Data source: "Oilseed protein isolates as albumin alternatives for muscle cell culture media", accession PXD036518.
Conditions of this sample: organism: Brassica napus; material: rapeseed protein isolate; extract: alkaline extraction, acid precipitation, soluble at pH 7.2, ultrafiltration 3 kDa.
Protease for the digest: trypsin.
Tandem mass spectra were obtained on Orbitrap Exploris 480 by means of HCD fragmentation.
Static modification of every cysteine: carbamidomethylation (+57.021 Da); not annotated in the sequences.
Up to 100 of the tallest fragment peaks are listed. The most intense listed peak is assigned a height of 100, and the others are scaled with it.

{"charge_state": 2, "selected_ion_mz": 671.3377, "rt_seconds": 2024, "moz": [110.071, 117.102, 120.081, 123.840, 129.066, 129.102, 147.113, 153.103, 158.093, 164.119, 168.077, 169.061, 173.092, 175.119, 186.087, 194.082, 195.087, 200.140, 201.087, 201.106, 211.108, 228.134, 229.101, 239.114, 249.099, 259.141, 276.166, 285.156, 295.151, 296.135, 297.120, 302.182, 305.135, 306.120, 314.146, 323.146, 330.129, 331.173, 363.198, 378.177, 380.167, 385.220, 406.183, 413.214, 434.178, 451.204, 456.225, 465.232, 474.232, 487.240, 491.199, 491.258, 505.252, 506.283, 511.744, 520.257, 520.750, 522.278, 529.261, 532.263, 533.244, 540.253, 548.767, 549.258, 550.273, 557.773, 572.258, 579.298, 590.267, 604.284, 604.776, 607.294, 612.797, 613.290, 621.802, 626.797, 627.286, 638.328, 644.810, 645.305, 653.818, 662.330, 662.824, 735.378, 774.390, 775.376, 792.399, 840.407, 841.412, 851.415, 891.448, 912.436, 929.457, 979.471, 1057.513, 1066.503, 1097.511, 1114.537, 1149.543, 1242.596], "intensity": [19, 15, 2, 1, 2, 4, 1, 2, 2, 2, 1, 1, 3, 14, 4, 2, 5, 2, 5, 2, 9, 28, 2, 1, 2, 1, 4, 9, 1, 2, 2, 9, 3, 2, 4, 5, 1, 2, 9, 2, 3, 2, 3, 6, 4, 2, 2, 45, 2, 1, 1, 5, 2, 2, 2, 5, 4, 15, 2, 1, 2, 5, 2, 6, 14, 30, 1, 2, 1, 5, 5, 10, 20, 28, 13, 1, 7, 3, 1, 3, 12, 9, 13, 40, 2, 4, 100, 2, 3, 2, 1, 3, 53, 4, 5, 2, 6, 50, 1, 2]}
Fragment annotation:
110.071 → Imm-H
120.081 → Imm-F
158.093 → y1-NH3
175.119 → y1
186.087 → int. QG
195.087 → int. HG
200.140 → a2
211.108 → b2-NH3
228.134 → b2
259.141 → y2-NH3
276.166 → y2
285.156 → b3
314.146 → int. QGQ
323.146 → int. GQH
363.198 → y3
380.167 → int. GQHG
385.220 → a4
413.214 → b4
451.204 → int. QGQH
456.225 → y8-H2O++
465.232 → y8++
474.232 → y4-NH3
491.258 → y4
520.257 → y9-H2O++
520.750 → y9-NH3++
522.278 → a5
529.261 → y9++
532.263 → b5-H2O
533.244 → b5-NH3
548.767 → y10-H2O++
549.258 → y10-NH3++
550.273 → b5
557.773 → y10++
579.298 → a6
590.267 → b6-NH3
607.294 → b6
612.797 → y11-H2O++
613.290 → y11-NH3++
621.802 → y11++
638.328 → y5
662.330 → parent-H2O++
662.824 → parent-NH3++
735.378 → y6
774.390 → y7-H2O
775.376 → y7-NH3
792.399 → y7
851.415 → b8
912.436 → y8-NH3
929.457 → y8
979.471 → b9
1057.513 → y9
1066.503 → b10
1097.511 → y10-NH3
1114.537 → y10
1149.543 → b11-H2O
1242.596 → y11
Matches: {"VQGQHGPFQSTR": "firm"}
Modifications: none; Molecular formula: C57H88N20O18; Bond coverage: 11 of 11; Stretches of unproven order: none